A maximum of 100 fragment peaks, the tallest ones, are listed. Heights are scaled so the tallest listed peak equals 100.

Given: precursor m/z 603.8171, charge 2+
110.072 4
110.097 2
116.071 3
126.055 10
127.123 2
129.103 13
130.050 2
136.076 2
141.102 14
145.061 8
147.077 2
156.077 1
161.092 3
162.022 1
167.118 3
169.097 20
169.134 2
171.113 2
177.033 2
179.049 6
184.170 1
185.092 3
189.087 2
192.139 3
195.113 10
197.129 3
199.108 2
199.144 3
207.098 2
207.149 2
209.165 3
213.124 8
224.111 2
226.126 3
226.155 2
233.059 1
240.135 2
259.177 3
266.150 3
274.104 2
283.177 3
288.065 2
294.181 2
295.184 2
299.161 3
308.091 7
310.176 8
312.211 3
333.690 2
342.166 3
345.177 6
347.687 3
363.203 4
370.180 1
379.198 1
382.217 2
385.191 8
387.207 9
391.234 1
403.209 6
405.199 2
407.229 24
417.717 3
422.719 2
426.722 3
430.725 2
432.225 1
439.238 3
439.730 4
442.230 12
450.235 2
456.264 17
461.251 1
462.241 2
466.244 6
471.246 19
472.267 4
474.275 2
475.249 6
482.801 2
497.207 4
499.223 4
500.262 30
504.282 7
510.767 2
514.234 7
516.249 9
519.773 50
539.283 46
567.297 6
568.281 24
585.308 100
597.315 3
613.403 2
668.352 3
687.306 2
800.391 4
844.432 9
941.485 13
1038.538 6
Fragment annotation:
ion	m/z
y2 +AA	161.092
y4 +PS	345.177
y5 +P	442.230
y6 +P	539.283
y9 +PAH	844.432
y9²⁺	422.719
y10 +P	941.485
y10²⁺	471.246
y11 +P	1038.538
y11²⁺	519.773
b2 +PA	169.097
b3 +P	266.150
b4 +P	363.203
b7 +PAH	668.352
y10-H2O²⁺	462.241
y11-H2O²⁺	510.767
a2	141.102
internal PPPS	379.198
internal PPAH	403.209
internal PPPSA	450.235
internal PPPAH	500.262
internal PPPAHP	597.315
imm(H)	110.072
Candidate: PAPPPAHPPPSAA [98%]
Mods: none
Explained intensity: 38%
Backbone bonds with an ion: 7 of 12
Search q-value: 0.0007
From protein: Coiled-coil-helix-coiled-coil-helix domain containing 10 (Chchd10, Q7TNL9)
Location: 16-28
Species: Mus musculus
Observed mass: 1205.620 Da

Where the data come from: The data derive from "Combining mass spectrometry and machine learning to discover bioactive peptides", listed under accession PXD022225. Sample species: Mus musculus. Which protease was used? None; the peptides were measured undigested. The spectra were recorded with HCD fragmentation.